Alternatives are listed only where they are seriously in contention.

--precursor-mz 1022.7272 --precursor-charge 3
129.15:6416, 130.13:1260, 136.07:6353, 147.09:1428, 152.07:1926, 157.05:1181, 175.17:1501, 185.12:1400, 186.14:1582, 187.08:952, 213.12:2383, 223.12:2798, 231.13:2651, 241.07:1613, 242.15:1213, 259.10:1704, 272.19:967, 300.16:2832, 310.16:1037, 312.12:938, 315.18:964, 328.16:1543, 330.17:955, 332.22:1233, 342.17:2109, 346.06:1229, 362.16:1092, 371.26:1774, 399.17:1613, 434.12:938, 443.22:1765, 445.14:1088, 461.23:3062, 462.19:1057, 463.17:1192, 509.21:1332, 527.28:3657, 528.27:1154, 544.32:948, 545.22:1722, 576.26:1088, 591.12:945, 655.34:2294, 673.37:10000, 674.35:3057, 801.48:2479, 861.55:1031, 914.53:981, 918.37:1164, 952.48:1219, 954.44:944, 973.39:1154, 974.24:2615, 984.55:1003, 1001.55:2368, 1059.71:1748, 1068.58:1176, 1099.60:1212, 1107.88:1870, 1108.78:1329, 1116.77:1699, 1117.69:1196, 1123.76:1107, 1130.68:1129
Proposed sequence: EESYES(+79.97)SGEHES(+79.97)LT(+79.97)MESLKPDEGKK - 0.30; else EESYESS(+79.97)GEHES(+79.97)LT(+79.97)MESLKPDEGKK - 0.25; else EESYES(+79.97)S(+79.97)GEHESLT(+79.97)MESLKPDEGKK - 0.20; else EESYES(+79.97)S(+79.97)GEHES(+79.97)LTMESLKPDEGKK - 0.15
Organism: Mus musculus | Precursor neutral mass: 3065.160 Da
Peak identities for the first candidate: {"129.15": "y1-H2O", "136.07": "Y immonium", "147.09": "y1", "231.13": "a2 or y4²⁺", "241.07": "b2-H2O", "259.10": "b2", "315.18": "y3-NH3", "328.16": "b3-H2O", "332.22": "y3", "346.06": "b3", "443.22": "y4-H2O", "461.23": "y4", "462.19": "y4 isotope", "509.21": "b4", "576.26": "y5", "655.34": "y6-H2O", "673.37": "y6", "674.35": "y6 isotope", "801.48": "y7", "914.53": "y8", "984.55": "y9-NH3 or b16-H3PO4²⁺", "1001.55": "y9", "1059.71": "y17²⁺", "1130.68": "y10"}

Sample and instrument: The sample was sourced from Mus musculus. Acquisition was done on Orbitrap Fusion Lumos. Expect fragment mass errors of up to 0.5 m/z.